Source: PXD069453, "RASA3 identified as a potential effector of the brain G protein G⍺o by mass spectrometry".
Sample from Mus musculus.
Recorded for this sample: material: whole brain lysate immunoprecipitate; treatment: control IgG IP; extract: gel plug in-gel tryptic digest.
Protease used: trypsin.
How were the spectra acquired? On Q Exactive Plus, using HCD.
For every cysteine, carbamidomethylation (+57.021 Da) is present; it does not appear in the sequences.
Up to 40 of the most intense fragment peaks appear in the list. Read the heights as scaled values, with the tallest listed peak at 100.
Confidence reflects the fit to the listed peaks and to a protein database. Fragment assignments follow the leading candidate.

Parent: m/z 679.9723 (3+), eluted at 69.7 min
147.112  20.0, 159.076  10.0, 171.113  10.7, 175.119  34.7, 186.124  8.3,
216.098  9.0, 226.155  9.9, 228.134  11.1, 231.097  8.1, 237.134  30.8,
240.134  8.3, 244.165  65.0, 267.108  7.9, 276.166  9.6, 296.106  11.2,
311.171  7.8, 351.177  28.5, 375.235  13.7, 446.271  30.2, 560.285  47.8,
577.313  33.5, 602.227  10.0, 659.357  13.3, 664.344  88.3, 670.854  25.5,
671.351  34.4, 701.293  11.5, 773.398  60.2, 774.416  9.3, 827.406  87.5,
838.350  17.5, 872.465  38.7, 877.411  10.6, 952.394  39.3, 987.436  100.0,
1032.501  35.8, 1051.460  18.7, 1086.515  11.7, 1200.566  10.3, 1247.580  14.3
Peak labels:
  171.113 int. AV
  175.119 y1
  231.097 int. TE
  237.134 b2
  276.166 y2
  351.177 b3
  375.235 y3
  446.271 y4
  560.285 y5-NH3
  577.313 y5
  602.227 int. PCTEN
  664.344 y6
  701.293 int. PCTENV
  827.406 y7
  838.350 b7
  952.394 b8
  987.436 y8
  1051.460 b9
  1086.515 y9
Matches:
#1 VHNPCTENVCYSMAVTR (confident)
Elemental formula: C83H132N26O28S3 | Mass error: +4.1 ppm | Explained intensity: 60% | Source protein: Signal-induced proliferation-associated 1-like protein 3 (Sipa1l3, G3X9J0) | Taxon: Mus musculus | Precursor neutral mass: 2036.895 Da | Order taken from the database: V1-H2, P4-E7